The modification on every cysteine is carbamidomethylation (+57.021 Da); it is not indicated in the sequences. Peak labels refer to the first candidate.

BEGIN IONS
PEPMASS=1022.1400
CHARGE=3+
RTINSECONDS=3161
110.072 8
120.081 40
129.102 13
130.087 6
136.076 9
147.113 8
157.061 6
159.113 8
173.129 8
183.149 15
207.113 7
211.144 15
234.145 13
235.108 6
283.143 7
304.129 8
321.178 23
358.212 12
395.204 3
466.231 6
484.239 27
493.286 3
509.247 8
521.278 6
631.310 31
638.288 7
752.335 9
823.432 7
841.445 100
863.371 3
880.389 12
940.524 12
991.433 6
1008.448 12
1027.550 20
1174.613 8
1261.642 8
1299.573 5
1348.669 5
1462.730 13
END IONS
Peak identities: 147.113 is y1+; 234.145 is y2+; 321.178 is y3+; 484.239 is y4+; 631.310 is y5+; 841.445 is y7+; 940.524 is y8+; 1027.550 is y9+; 1174.613 is y10+; 1261.642 is y11+; 1348.669 is y12+; 1462.730 is y14+; 395.204 is b4+; 509.247 is b5+; 638.288 is b6+; 752.335 is b7+; 880.389 is b8+; 1008.448 is b9+; 1299.573 is b12+; 129.102 is y1-H2O+; 130.087 is y1-NH3+; 466.231 is y4-H2O+; 823.432 is y7-H2O+; 863.371 is b8-NH3+; 991.433 is b9-NH3+; 173.129 is a2+; 183.149 is int. PI-CO; 207.113 is int. SF-CO; 211.144 is int. PI; 235.108 is int. SF; 358.212 is int. PIF; 521.278 is int. PIFY; 110.072 is Imm-H; 120.081 is Imm-F; 136.076 is Imm-Y
Assignment: SLGHNENQQGSFSSQGGSSFSVPIFYSSK picked at isotope +1
Chance of being right: 75%
Runners-up: SLGHNENQQGSFSSQ[Deamidated]GGSSFSVPIFYSSK (prob. 15%)
The extra dalton could be deamidation or an isotope peak.
Protein match: Complement component C6 (C6, P13671)
Taxon: Homo sapiens
Measured neutral mass: 3063.398 Da (M+1 peak)

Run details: The sample was obtained from Homo sapiens. MS2 fragmentation method: HCD.